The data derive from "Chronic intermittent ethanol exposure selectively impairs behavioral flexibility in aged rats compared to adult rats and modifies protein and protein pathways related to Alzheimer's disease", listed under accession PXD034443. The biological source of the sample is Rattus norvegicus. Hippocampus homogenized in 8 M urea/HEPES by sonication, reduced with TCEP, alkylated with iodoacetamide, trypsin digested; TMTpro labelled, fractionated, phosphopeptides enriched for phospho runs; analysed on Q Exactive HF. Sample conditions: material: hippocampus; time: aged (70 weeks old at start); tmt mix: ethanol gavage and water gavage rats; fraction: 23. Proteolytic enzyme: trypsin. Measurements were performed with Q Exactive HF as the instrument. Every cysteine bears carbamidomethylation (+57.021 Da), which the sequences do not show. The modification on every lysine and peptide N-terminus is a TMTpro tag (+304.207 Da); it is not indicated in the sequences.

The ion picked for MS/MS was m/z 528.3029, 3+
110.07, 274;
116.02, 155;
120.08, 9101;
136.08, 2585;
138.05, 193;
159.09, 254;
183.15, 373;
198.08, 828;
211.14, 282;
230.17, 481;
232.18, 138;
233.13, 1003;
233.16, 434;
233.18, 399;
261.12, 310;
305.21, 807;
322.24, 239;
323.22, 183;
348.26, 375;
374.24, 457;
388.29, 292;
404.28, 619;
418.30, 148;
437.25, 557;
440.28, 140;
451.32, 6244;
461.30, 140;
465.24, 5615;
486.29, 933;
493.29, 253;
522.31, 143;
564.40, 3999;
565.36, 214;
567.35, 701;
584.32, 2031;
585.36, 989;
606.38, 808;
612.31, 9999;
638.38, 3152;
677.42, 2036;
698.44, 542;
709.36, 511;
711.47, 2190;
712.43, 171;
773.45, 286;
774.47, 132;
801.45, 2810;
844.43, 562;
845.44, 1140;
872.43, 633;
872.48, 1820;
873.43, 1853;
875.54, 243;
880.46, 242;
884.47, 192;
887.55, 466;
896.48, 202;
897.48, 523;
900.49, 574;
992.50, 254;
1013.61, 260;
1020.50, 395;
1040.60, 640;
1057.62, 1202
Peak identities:
y1 +K 451.32
y2 +L 564.40
y3 +F 711.47
b1 +C 465.24
b2 +F 612.31
b3 +P 709.36
b4 +Y 872.43
a1 437.25
a2 584.32
a4 844.43
int(PY-CO) 233.13
int(PY) 261.12
imm F 120.08
imm Y 136.08
intact tag 305.21
First choice: CFPYFLK
Est. probability: 99%
Other contenders: none
Monoisotopic mass: 1581.8875 Da
Mass error: -0.4 ppm
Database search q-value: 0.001
Order not fixed by the main ion series: none